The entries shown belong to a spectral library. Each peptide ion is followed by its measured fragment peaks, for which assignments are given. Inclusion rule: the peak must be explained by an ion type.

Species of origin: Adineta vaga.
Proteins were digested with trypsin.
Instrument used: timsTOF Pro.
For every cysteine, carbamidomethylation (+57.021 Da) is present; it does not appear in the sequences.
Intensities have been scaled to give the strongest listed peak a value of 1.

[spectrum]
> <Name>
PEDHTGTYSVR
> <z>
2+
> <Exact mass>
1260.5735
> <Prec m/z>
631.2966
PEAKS
227.103/0.056 "b2"
342.131/0.257 "b3"
361.223/0.074 "y3"
451.194/0.161 "b8^2"
451.727/0.095 "y8-H2O^2"
460.736/0.120 "y8^2"
479.189/0.101 "b4"
509.243/0.142 "y9-H2O^2"
518.251/0.248 "y9^2"
524.284/0.125 "y4"
562.227/0.067 "b5-H2O"
573.768/0.170 "y10-H2O^2"
580.239/0.116 "b5"
582.770/0.290 "y10^2"
622.292/0.856 "parent-H2O^2"
625.331/0.105 "y5"
682.354/0.817 "y6"
720.295/0.081 "b7-H2O"
738.311/0.115 "b7"
783.400/1.000 "y7"
920.459/0.248 "y8"
988.403/0.143 "b9"
1017.472/0.050 "y9-H2O"
1035.488/0.311 "y9"
1087.461/0.059 "b10"
1164.529/0.108 "y10"
Confidence in the match: 99%